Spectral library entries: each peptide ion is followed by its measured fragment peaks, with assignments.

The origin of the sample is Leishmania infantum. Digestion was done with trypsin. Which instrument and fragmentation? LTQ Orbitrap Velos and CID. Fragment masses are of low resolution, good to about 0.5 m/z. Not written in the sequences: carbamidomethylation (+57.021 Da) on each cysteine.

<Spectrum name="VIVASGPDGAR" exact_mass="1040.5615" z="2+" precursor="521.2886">
<productMz>185.1 213.1 214.2 267.3 270.4 283.1 284.4 303.3 312.3 313.3 355.4 357.3 383.4 384.3 406.5 414.6 415.4 416.2 428.3 432.6 436.8 442.4 446.0 452.3 453.3 461.3 464.8 470.3 471.5 480.1 480.8 486.1 487.0 491.2 492.0 495.8 498.6 499.3 500.3 502.6 503.5 504.2 505.2 509.3 512.1 512.9 515.1 554.8 561.4 572.3 573.3 586.4 593.5 598.8 659.4 660.3 661.4 730.4 731.4 747.5 811.6 829.5 830.5 831.5</productMz>
<rel>19 33 3 6 3 3 3 6 16 4 8 3 21 5 16 4 45 3 3 5 4 4 3 13 2 3 3 24 9 38 4 29 3 4 3 4 3 7 3 5 6 8 6 9 42 50 21 3 2 51 10 3 5 2 51 15 3 48 16 2 2 100 33 7</rel>
<label>"a2" "b2" "" "" "" "" "a3" "y3" "b3" "" "" "" "b4" "b4 isotope" "y9-H2O 2+" "" "y9 2+" "" "" "" "" "a5" "" "b5-H2O" "b5-H2O isotope" "" "" "b5" "b5 isotope" "" "" "" "" "" "" "" "" "" "" "" "" "" "" "b6-H2O" "prec-H2O 2+" "" "" "" "" "y6" "y6 isotope" "" "" "" "y7" "y7 isotope" "" "y8" "y8 isotope" "" "" "y9" "y9 isotope" ""</label>
</Spectrum>
Conf.: confident, 99%

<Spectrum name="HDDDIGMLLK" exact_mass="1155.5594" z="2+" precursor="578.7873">
<productMz>199.2 227.2 228.3 235.3 239.2 249.2 253.2 260.4 277.3 278.3 295.3 296.4 327.4 340.4 341.4 352.3 353.3 368.3 390.3 411.3 459.4 473.5 475.4 476.4 483.1 503.3 504.4 515.3 537.4 542.4 543.2 544.2 549.2 556.4 557.6 560.4 561.3 562.3 566.2 567.1 568.3 569.7 570.5 572.2 599.3 618.4 653.2 674.5 675.6 769.3 784.4 785.4 789.6 802.8 897.5 898.6 904.6 905.6 1010.5 1011.5 1012.7 1019.6 1020.6 1021.7</productMz>
<rel>6 17 2 2 4 2 3 2 5 2 6 2 2 43 8 24 4 2 5 1 2 2 15 4 7 56 12 2 2 2 21 5 2 2 2 8 100 20 3 5 2 8 4 3 1 2 2 7 4 9 5 3 3 3 8 4 9 3 5 3 2 9 4 2</rel>
<label>"" "" "" "" "" "" "b2" "" "" "" "" "" "" "a3" "" "" "" "" "" "" "" "" "" "" "b4" "" "y4" "" "" "" "" "" "" "" "" "" "y5" "y5 isotope" "" "" "a5" "" "" "" "" "" "" "y6" "y6 isotope" "" "b7" "b7 isotope" "y7" "" "b8" "b8 isotope" "y8" "y8 isotope" "b9" "b9 isotope" "" "y9" "y9 isotope" ""</label>
</Spectrum>
Conf.: confident, 99%

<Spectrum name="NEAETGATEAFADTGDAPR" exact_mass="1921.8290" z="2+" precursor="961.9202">
<productMz>343.4 515.2 616.3 655.3 656.2 673.3 731.4 732.4 774.5 802.4 803.5 804.7 840.6 868.4 885.4 886.5 887.5 899.5 903.4 904.4 909.4 931.6 939.4 943.2 944.2 945.2 949.5 950.5 951.6 952.8 1020.5 1021.5 1024.8 1068.5 1103.5 1104.5 1121.4 1122.6 1123.5 1149.6 1150.6 1156.7 1174.6 1175.5 1192.5 1193.5 1205.9 1206.8 1250.6 1251.6 1252.7 1307.5 1321.7 1322.6 1378.6 1379.7 1408.7 1479.7 1480.7 1481.7 1580.6 1581.7 1651.7 1652.7</productMz>
<rel>13 22 33 12 17 10 57 14 13 100 23 16 21 12 21 11 11 14 18 18 13 10 14 12 56 31 89 50 18 14 77 38 10 20 21 14 31 17 11 52 28 13 12 20 26 17 20 12 79 44 14 24 20 15 36 34 13 32 30 15 18 15 20 15</rel>
<label>"y3" "y5" "y6" "b7-H2O" "b7-NH3" "b7" "y7" "y7 isotope" "b8" "y8" "y8 isotope" "" "y17 2+" "" "b9-H2O" "b9-H2O isotope" "" "" "b9" "" "" "" "" "" "" "" "y9" "y9 isotope" "" "" "y10" "y10 isotope" "" "" "b11-H2O" "b11-H2O isotope" "b11" "b11 isotope" "" "y11" "y11 isotope" "" "b12-H2O" "b12-NH3" "b12" "b12 isotope" "" "" "y12" "y12 isotope" "" "b13" "y13" "y13 isotope" "y14" "y14 isotope" "b14" "y15" "y15 isotope" "" "b16" "b16 isotope" "b17" "b17 isotope"</label>
</Spectrum>
Conf.: confident, 99%